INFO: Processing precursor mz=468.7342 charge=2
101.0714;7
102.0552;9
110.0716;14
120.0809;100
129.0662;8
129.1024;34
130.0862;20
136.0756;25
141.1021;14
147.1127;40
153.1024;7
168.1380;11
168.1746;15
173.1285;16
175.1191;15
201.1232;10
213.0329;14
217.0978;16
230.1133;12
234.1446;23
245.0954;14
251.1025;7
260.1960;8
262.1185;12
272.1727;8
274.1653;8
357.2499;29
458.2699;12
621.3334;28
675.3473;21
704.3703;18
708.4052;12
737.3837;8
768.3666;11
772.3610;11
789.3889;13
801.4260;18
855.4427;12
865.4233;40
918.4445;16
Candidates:
  FNC[+57.0215]GTPLK (firm)
Chemical formula: C41H65N11O12S | Calculated monoisotopic mass: 935.4535 Da | Precursor mass error: +0.4 ppm | Bonds covered: 5 of 7 | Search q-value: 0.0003 | Protein match: RPE-retinal G protein-coupled receptor (rgra, Q567Y2) | Protein positions: 211-218 | Protein's organism: Danio rerio
Ions assigned: 147.1127 y1; 260.1960 y2; 357.2499 y3; 675.3473 y6; 789.3889 y7; 262.1185 b2; 129.1024 y1-H2O; 130.0862 y1-NH3; 772.3610 y7-NH3; 120.0809 immonium F

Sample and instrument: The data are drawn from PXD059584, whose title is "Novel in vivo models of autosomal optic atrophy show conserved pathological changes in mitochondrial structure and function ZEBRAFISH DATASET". Sample organism: Danio rerio. Recorded for this sample: material: larval heads. Digestion was done with trypsin. Data were collected on Q Exactive. Fragment m/z values are singly charged equivalents where a charge could be assigned, and as recorded otherwise.